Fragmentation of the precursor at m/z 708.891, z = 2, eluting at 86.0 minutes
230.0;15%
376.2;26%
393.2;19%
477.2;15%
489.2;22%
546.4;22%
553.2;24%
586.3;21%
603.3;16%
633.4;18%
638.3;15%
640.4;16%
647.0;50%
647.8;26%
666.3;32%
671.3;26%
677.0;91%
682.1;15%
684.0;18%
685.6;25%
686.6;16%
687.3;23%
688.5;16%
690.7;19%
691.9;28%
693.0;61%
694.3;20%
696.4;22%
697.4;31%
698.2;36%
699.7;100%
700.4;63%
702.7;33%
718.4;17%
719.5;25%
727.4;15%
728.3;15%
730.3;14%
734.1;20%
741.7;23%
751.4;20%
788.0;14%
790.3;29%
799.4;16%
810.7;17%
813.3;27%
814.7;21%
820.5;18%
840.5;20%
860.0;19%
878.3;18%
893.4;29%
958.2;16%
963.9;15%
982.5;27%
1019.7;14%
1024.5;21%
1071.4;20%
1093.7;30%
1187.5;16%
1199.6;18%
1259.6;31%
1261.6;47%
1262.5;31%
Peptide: (tmt)-YC(cam)IFNNK(tmt)
Confidence: high
PTMs: a TMT 6/10/11-plex tag on the N-terminus, carbamidomethylation on C2 and a TMT 6/10/11-plex tag on K7
Matched intensity: 19%
Bond coverage: 5 of 6
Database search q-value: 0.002
Organism: Homo sapiens
Peak labels:
230.0;15% [?]
376.2;26% [y1]
393.2;19% [b1]
477.2;15% [?]
489.2;22% [?]
546.4;22% [?]
553.2;24% [b2]
586.3;21% [y3-H2O]
603.3;16% [?]
633.4;18% [?]
638.3;15% [a3]
640.4;16% [?]
647.0;50% [?]
647.8;26% [?]
666.3;32% [b3]
671.3;26% [?]
677.0;91% [?]
682.1;15% [?]
684.0;18% [?]
685.6;25% [?]
686.6;16% [?]
687.3;23% [?]
688.5;16% [?]
690.7;19% [?]
691.9;28% [?]
693.0;61% [?]
694.3;20% [?]
696.4;22% [?]
697.4;31% [?]
698.2;36% [?]
699.7;100% [prec-H2O^2]
700.4;63% [?]
702.7;33% [?]
718.4;17% [?]
719.5;25% [?]
727.4;15% [?]
728.3;15% [?]
730.3;14% [?]
734.1;20% [?]
741.7;23% [?]
751.4;20% [y4]
788.0;14% [?]
790.3;29% [?]
799.4;16% [?]
810.7;17% [?]
813.3;27% [b4]
814.7;21% [?]
820.5;18% [?]
840.5;20% [?]
860.0;19% [?]
878.3;18% [?]
893.4;29% [?]
958.2;16% [?]
963.9;15% [?]
982.5;27% [?]
1019.7;14% [?]
1024.5;21% [y6]
1071.4;20% [?]
1093.7;30% [?]
1187.5;16% [?]
1199.6;18% [?]
1259.6;31% [?]
1261.6;47% [?]
1262.5;31% [?]

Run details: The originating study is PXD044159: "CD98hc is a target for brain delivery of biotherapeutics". Biological source: Homo sapiens. The peptides result from digestion with trypsin. Tandem mass spectra were obtained on Orbitrap Fusion by means of CID fragmentation. Fragment tolerance: 0.5 m/z.